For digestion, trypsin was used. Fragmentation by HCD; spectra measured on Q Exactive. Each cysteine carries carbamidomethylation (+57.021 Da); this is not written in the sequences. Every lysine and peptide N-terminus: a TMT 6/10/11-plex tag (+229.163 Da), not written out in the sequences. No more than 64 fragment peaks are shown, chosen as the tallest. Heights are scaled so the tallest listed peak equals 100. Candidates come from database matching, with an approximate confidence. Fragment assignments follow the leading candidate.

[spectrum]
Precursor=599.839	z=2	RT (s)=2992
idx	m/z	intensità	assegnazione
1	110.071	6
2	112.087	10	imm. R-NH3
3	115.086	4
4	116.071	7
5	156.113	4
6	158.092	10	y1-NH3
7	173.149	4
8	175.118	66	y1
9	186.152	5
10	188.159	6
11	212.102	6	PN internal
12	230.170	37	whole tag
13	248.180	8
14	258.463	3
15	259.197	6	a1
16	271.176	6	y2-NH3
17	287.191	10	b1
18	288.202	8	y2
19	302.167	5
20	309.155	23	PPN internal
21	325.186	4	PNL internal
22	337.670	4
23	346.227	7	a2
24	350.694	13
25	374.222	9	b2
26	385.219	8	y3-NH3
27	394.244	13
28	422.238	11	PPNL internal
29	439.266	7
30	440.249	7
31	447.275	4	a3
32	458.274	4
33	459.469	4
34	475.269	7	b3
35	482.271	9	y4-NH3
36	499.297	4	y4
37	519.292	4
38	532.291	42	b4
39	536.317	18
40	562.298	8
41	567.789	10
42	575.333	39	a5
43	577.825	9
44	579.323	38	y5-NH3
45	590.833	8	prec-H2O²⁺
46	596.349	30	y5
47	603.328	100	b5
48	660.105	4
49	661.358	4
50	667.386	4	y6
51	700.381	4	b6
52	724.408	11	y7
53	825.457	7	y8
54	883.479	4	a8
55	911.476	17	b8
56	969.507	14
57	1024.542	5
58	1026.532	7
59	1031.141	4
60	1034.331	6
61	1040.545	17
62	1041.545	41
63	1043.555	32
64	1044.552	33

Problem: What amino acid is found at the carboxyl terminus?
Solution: R, arginine.

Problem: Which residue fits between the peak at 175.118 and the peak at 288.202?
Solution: Gap 113.084: leucine or isoleucine (L/I), residue mass 113.084.

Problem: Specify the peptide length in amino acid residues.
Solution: The peptide is 10 residues long.

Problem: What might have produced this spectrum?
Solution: GSTGAPPNLR
Certainty: 99%

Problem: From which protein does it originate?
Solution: Segment polarity protein dishevelled homolog DVL-2 (Dvl2, Q60838), residues 650 to 659.

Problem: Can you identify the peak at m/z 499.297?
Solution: The identity of the m/z 499.297 peak is y4: the last 4 residues (PNLR), charge 1+.

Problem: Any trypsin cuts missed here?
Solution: No missed sites.

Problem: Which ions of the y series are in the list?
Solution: y1, y2, y4, y5, y6, y7 and y8.